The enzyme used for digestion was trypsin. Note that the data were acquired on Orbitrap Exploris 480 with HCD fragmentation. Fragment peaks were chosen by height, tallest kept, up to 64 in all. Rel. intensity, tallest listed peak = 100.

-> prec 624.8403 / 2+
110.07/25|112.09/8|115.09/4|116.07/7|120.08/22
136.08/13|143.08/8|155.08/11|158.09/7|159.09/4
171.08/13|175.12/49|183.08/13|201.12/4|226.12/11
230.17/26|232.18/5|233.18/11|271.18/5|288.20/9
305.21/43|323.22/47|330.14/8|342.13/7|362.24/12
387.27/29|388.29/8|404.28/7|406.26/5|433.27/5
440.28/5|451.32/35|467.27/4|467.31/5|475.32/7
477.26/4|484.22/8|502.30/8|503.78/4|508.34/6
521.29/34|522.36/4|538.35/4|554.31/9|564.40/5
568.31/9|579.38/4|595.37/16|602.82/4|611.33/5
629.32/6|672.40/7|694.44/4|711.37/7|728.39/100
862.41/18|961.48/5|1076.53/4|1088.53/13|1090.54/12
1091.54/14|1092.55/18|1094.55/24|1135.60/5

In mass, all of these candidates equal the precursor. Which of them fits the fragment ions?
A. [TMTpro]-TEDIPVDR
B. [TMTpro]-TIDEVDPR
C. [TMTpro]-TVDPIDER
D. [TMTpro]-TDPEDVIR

D
Matching the b and y ions to the spectrum gives 2 for A, 2 for B, 3 for C and 9 for D.

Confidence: 99%
Fragment matches: 112.09 (R-NH3 immonium); 158.09 (y1-NH3); 175.12 (y1); 271.18 (y2-NH3); 288.20 (y2); 305.21 (intact tag); 342.13 (DPE internal); 387.27 (y3); 406.26 (b1); 502.30 (y4); 521.29 (b2); 711.37 (y6-NH3); 728.39 (y6); 862.41 (b5); 961.48 (b6)